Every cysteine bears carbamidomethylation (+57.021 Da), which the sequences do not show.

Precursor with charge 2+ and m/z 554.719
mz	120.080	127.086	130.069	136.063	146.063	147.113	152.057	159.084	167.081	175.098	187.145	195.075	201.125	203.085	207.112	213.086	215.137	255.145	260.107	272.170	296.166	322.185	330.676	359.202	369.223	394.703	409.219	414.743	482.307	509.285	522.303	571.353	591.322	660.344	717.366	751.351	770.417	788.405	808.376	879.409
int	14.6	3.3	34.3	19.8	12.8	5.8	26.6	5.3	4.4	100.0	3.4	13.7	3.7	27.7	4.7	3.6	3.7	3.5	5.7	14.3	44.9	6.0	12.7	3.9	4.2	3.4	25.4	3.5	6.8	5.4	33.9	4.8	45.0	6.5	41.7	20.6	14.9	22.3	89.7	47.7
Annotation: 808.376 y7-H3PO4, 879.409 y8-H3PO4, 591.322 y5-H3PO4, 296.166 y5-H3PO4++, 522.303 y4, 203.085 b2, 409.219 y3, 751.351 y6-H3PO4, 120.080 F immonium, 322.185 y2, 260.107 b3, 201.125 internal LS
Plausible peptides:
1) MAGCS(+79.97)LSFR, probability 99%
Calculated monoisotopic mass: 1107.4243 Da; Explained intensity: 48%; Cleavages seen: 5 of 8; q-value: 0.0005; Residues whose order the peaks leave open: M1-A2, C4-S5, F8-R9

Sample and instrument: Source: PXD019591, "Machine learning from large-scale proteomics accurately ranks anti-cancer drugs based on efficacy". The sample comes from Homo sapiens. Recorded for this sample: material: cancer cell line. Digestion protease: trypsin. Which instrument? Q Exactive Plus.